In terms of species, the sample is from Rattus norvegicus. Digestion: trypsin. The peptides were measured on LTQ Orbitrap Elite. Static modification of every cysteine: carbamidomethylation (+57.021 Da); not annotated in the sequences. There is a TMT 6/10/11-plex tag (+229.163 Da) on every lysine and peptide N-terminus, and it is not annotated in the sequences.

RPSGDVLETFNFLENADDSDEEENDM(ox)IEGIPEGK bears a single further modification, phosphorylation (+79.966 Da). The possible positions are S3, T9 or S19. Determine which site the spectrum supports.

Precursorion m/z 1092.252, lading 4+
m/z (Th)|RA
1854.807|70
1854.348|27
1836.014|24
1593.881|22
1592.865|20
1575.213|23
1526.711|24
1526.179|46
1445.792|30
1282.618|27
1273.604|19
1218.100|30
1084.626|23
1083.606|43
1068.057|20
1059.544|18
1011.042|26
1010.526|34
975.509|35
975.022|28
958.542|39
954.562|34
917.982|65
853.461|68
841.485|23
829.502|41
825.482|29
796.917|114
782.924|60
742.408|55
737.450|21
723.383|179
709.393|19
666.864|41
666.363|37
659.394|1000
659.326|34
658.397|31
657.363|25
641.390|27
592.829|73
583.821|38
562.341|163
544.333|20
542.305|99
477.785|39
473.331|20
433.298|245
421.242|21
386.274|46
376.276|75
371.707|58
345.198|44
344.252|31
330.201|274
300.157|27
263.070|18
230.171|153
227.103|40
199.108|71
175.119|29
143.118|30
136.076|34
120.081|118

Site = S19; peptide = RPSGDVLETFNFLENADDS(ph)DEEENDM(ox)IEGIPEGK. Agreement with b9^2 at 592.829, b11^2 at 723.383 and b12^2 at 796.917 is found for S19 but not for T9. Fits S19, not S3: b8^2 at 542.305, b11^2 at 723.383 and b12^2 at 796.917.

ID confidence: 99%
Fragment ions:
  376.276 y1 +K
  433.298 y2 +G
  562.341 y3 +E
  659.394 y4 +P
  330.201 y4^2
  829.502 y6 +GI
  958.542 y7 +E
  386.274 b1 +R
  742.408 b5
  371.707 b5^2
  421.242 b6^2 +V
  954.562 b7 +L
  477.785 b7^2
  1083.606 b8 +E
  542.305 b8^2
  592.829 b9^2 +T
  666.363 b10^2 +F
  723.383 b11^2 +N
  796.917 b12^2 +F
  853.461 b13^2 +L
  917.982 b14^2 +E
  1010.526 b16^2 +NA
  544.333 y3-H2O
  641.390 y4-H2O
  583.821 b9-H2O^2
  657.363 b10-H2O^2
  199.108 internal PE-CO
  227.103 internal PE
  263.070 internal DM(ox)
  300.157 internal IEG
  120.081 imm(F)
  230.171 whole tag
  666.864 b10^2 isotope